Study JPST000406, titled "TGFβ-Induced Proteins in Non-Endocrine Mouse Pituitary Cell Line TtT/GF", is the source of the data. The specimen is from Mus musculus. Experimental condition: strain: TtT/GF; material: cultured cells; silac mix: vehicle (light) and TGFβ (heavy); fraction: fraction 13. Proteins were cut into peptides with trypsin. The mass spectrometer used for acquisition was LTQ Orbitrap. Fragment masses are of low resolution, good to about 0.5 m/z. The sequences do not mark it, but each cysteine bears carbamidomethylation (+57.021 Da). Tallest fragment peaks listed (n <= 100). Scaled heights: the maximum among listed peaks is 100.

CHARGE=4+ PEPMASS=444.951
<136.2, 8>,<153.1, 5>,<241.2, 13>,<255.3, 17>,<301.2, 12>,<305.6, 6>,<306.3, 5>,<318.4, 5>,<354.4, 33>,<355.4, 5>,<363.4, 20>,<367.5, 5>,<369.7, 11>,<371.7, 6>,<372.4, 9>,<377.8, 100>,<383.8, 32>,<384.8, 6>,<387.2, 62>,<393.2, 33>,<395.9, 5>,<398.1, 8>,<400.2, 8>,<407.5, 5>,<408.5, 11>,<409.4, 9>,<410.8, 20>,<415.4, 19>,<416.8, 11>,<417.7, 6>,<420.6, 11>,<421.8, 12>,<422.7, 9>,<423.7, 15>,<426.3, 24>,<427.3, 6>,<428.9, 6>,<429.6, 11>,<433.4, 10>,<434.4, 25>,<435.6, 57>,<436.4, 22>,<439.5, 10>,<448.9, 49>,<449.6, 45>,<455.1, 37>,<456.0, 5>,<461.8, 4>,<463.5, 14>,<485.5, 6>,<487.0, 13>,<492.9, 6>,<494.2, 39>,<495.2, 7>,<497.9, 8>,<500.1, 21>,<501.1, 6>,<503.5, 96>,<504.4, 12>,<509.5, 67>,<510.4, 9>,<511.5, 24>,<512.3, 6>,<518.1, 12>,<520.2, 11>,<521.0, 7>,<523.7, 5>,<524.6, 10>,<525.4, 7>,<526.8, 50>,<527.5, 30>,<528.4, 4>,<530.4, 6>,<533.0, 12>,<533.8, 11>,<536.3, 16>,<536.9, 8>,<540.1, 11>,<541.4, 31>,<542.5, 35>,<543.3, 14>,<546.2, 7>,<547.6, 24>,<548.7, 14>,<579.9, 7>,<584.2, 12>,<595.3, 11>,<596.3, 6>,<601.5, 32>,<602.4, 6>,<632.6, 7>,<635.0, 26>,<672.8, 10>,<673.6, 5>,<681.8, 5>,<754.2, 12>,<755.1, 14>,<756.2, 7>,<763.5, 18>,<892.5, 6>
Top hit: HYAHTDCPGHADYVK[+6.0201], probability 99%
Explained intensity: 22%; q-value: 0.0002; Source protein: Elongation factor Tu, mitochondrial (Tufm, Q8BFR5); Residues: 121-135; Observed mass: 1775.775 Da
Fragment assignments: [(153.1, "y1"), (255.3, "b4++"), (301.2, "b2"), (363.4, "b6++"), (393.2, "b10+++"), (398.1, "y7++ or y3-NH3"), (415.4, "y3"), (434.4, "b7-H2O++"), (455.1, "b12+++"), (520.2, "b9++"), (526.8, "y9++"), (530.4, "y4"), (542.5, "b14+++"), (584.2, "y10++ or y5-NH3"), (601.5, "y5"), (602.4, "y5 13C"), (635.0, "y11++"), (681.8, "b12++"), (763.5, "b13++"), (892.5, "y8")]